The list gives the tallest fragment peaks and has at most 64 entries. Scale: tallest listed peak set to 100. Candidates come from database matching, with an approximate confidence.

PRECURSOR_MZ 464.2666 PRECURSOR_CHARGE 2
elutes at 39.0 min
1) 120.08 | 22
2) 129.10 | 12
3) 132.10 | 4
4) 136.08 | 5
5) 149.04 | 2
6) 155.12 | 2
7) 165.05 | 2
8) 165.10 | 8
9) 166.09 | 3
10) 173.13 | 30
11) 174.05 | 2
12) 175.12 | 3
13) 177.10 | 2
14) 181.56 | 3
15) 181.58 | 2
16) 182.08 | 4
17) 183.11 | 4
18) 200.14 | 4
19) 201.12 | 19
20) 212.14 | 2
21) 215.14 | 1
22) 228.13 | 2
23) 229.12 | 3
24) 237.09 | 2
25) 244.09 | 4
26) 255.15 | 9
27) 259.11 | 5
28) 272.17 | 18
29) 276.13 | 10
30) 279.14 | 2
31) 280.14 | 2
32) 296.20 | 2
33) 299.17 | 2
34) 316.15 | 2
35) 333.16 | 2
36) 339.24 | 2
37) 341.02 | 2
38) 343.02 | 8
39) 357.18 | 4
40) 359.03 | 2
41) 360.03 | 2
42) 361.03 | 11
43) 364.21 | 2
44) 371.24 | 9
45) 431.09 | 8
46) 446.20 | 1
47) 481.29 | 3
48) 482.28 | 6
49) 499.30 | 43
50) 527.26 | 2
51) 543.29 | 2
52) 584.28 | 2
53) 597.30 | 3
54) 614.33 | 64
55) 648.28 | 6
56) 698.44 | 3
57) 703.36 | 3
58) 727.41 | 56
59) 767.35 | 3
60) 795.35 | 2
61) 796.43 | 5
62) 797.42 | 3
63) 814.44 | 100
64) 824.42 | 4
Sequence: ISIDQVPR
P(correct): 0.99
Other candidates: none
Modifications: none; Share of listed intensity explained: 71%; From protein: Secernin-1 (SCRN1, Q12765); Protein positions: 57-64; Organism: Homo sapiens; Specificity: one end was not made by the enzyme; Order not fixed by the main ion series: none
Fragment matches: [(175.12, "y1"), (272.17, "y2"), (371.24, "y3"), (499.30, "y4"), (614.33, "y5"), (727.41, "y6"), (364.21, "y6++"), (814.44, "y7"), (201.12, "b2"), (255.15, "y2-NH3"), (481.29, "y4-H2O"), (482.28, "y4-NH3"), (597.30, "y5-NH3"), (796.43, "y7-H2O"), (797.42, "y7-NH3"), (183.11, "b2-H2O"), (296.20, "b3-H2O"), (173.13, "a2"), (200.14, "internal-QV-CO"), (228.13, "internal-QV"), (229.12, "internal-ID"), (244.09, "internal-DQ"), (316.15, "internal-SID"), (357.18, "internal-IDQ")]

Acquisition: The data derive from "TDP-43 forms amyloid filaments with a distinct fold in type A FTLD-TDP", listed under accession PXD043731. Source species: Homo sapiens. Peptides were produced with chymotrypsin as the protease. Note that the data were acquired on Orbitrap Eclipse with HCD fragmentation.